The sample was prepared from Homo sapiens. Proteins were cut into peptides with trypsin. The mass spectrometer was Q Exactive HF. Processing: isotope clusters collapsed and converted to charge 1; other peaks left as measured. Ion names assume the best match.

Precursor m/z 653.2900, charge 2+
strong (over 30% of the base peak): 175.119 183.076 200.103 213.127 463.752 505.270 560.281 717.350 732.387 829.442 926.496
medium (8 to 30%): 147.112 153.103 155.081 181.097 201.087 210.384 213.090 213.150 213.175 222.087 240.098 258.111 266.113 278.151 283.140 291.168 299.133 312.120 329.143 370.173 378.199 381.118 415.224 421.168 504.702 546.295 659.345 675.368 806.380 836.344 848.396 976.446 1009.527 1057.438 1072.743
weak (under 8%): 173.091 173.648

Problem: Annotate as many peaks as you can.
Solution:
a2: 173.091
y1: 175.119
b2-H2O: 183.076
b2: 201.087
b3-H2O: 312.120
y4: 546.295
y6: 717.350
y7: 848.396
y8: 976.446

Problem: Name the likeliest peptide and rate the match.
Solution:
1. EAEQMGNELER [99%]

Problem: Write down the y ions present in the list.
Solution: y1, y4, y6, y7 and y8.